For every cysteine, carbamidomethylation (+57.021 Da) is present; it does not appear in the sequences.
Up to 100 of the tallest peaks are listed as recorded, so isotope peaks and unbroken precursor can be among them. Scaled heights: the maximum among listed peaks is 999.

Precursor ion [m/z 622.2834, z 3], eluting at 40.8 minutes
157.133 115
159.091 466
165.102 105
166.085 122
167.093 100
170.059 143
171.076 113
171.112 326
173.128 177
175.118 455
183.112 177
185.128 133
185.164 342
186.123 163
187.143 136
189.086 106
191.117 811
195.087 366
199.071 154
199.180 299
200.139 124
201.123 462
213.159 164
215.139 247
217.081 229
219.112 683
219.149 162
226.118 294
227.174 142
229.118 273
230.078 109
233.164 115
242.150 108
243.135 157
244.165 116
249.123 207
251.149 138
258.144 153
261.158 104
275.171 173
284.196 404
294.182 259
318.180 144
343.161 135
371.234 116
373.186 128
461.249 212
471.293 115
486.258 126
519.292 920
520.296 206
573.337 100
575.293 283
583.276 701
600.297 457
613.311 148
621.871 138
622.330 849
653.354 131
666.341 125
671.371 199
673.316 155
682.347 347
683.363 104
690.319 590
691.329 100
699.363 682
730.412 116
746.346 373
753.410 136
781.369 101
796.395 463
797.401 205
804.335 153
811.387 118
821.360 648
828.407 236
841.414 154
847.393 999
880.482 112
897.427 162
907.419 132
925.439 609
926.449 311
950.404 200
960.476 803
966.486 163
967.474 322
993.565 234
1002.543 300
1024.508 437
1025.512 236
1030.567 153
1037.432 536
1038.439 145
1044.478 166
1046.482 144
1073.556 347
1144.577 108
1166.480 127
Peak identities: 159.091 (W immonium), 258.144 (y2-NH3+), 275.171 (y2+), 343.161 (NVE internal), 461.249 (y3+), 486.258 (b4+), 575.293 (y4+), 583.276 (b5-NH3+), 600.297 (b5+), 671.371 (a6+), 690.319 (y5+), 699.363 (b6+), 804.335 (y6-NH3+), 811.387 (b7-NH3+), 821.360 (y6+), 828.407 (b7+), 897.427 (b8-H2O+), 950.404 (y7+), 1037.432 (y8+), 1038.439 (y8+ isotope), 1044.478 (b9+), 1166.480 (y9+)
Call: KLEDNVESEMDNWQK
Estimated confidence: near certain
PTMs: none | Molecular formula: C78H121N21O30S | Calculated mass: 1863.8309 Da | Mass error: -1.4 ppm | Intensity explained: 25% | Order not shown by the fragments: K1-D4, Q14-K15

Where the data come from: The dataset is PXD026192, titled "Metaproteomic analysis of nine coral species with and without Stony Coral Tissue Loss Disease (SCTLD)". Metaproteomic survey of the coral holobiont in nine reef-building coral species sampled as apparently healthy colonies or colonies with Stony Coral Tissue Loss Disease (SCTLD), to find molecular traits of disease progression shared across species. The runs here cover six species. Recorded for this sample: organism: Meandrina meandrites; material: coral nubbin (tissue with skeleton). Enzymatic digestion was performed using trypsin. The instrument used was Orbitrap Fusion Lumos.